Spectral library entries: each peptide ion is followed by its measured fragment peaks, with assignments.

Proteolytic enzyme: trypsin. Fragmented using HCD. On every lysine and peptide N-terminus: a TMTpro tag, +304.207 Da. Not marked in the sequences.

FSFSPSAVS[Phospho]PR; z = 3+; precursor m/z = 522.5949
120.080	42	imm. F
157.097	10	internal SP-CO
167.081	4	internal SP-H2O
175.118	6	y1+
183.149	9	?
185.091	11	internal SP
211.143	5	?
230.169	9	?
238.118	4	?
269.668	4	?
272.171	46	y2+
280.201	4	?
305.213	11	whole tag
308.196	5	?
321.208	13	?
335.224	12	?
341.192	6	y3-H3PO4+
348.194	17	y7-H3PO4++
355.687	4	?
380.766	10	?
387.210	5	?
388.287	3	?
392.246	22	?
397.183	17	y7++
404.213	4	?
412.734	5	?
423.255	5	?
424.287	5	a1+
429.291	42	?
434.256	15	?
439.169	3	y3+
440.260	17	y4-H3PO4+
451.318	40	?
452.281	26	b1+
475.289	4	?
511.297	23	y5-H3PO4+
539.314	60	b2+
549.384	4	?
550.387	53	?
580.320	7	?
581.324	21	?
598.329	47	y6-H3PO4+
608.314	7	?
609.274	10	y5+
658.386	20	a3+
663.471	12	?
668.371	11	b3-H2O+
677.371	7	?
682.371	12	?
686.381	51	b3+
692.355	4	?
695.381	64	y7-H3PO4+
696.305	21	y6+
706.290	4	?
709.363	9	?
710.366	100	?
713.392	5	?
745.418	10	a4+
755.403	12	b4-H2O+
760.523	21	?
773.413	40	b4+
782.414	7	y8-H3PO4+
793.357	16	y7+
807.418	6	?
Estimated confidence: firm